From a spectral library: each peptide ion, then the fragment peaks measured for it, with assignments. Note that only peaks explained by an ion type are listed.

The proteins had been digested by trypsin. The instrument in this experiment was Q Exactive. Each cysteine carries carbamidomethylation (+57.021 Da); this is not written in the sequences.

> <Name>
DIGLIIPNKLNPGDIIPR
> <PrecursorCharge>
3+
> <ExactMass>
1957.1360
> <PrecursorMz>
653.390
#m/z (Th)	Int.	ion
143.12	12.2	int IG-CO
171.11	5.4	int IG
175.12	8.7	y1
199.18	6.8	int LI-CO
201.12	100.0	a2
212.10	17.8	int PN
227.18	10.5	int LI
229.12	33.3	b2
255.15	4.6	y2-NH3
270.11	5.1	int PGD
272.17	19.3	y2
284.20	15.9	int IGL
286.14	57.9	b3
340.20	8.0	int PNK
399.22	17.6	b4
453.28	6.8	int IPNK
498.34	22.3	y4
567.33	5.3	int PNKLN
670.38	5.3	y6
767.44	54.6	y7
881.49	25.0	y8
994.57	24.7	y9
1333.75	50.5	y12
$$$$
ID confidence: firm

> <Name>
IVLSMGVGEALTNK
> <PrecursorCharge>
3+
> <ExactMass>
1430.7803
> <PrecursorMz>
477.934
#m/z (Th)	Int.	ion
102.05	38.2	immonium E
104.05	31.4	immonium M
129.10	100.0	y1-H2O
130.09	22.6	y1-NH3
147.11	37.4	y1
159.08	25.2	int GE-CO
185.17	80.0	a2
187.07	47.2	int GE
201.12	12.3	int LS
213.16	56.8	b2
215.14	15.4	int LT
219.08	8.9	int SM
244.13	11.3	y2-NH3
258.11	16.5	int GEA
261.16	39.2	y2
276.10	20.0	int SMG
362.21	98.5	y3
389.19	8.6	int LSMG
475.29	15.3	y4
546.32	51.2	y5
714.37	11.2	y7-H2O
732.38	59.7	y7
$$$$
ID confidence: firm